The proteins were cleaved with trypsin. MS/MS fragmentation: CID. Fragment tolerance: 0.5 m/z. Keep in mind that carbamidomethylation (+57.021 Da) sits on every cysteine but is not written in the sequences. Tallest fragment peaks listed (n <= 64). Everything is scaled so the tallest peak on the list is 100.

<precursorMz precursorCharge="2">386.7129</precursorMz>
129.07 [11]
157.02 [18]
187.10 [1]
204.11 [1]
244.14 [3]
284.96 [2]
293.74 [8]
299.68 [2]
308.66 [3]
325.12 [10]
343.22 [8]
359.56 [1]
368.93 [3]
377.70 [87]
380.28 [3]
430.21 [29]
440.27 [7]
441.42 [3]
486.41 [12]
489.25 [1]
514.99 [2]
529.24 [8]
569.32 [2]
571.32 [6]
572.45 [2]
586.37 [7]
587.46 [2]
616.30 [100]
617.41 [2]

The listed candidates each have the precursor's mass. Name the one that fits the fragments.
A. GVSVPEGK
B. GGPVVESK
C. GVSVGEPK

Option A: GVSVPEGK.

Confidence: 99%
Peak labels: y2 at 204.11; y4 at 430.21; y5 at 529.24; y6 at 616.30; y6 2+ at 308.66; b2 at 157.02; b3 at 244.14; b4 at 343.22; b5 at 440.27; b6 at 569.32; b4-H2O at 325.12; a2 or y1-H2O at 129.07; p-H2O 2+ at 377.70; b5 M+1 at 441.42; y6 M+1 at 617.41